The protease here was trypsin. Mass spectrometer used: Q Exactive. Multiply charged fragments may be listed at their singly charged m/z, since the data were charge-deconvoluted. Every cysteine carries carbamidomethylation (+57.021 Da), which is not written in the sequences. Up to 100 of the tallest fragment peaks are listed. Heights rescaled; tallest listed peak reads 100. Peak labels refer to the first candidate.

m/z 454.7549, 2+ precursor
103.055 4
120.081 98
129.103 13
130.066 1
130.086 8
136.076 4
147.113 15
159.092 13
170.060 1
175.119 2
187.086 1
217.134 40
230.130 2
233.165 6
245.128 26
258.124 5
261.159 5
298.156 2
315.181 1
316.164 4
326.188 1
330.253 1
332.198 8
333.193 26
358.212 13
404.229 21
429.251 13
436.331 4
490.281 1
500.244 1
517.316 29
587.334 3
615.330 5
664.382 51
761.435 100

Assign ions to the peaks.
147.113 → y1+ +K
333.193 → y2+ +W
404.229 → y3+ +A
517.316 → y4+ +L
664.382 → y5+ +F
761.435 → y6+ +P
245.128 → b2+ +FP
129.103 → y1-H2O+
130.086 → y1-NH3+
315.181 → y2-H2O+
316.164 → y2-NH3+
217.134 → a2+
230.130 → internal AW-CO
233.165 → internal FL-CO
258.124 → internal AW
261.159 → internal FL
332.198 → internal FLA
358.212 → internal PFL
429.251 → internal PFLA
615.330 → internal PFLAW
120.081 → imm(F)
159.092 → imm(W)

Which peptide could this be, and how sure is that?
- FPFLAWK 99%

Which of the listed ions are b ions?
b2.

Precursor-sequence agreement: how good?
With a calculated m/z of 454.7551, the error comes to -0.4 ppm.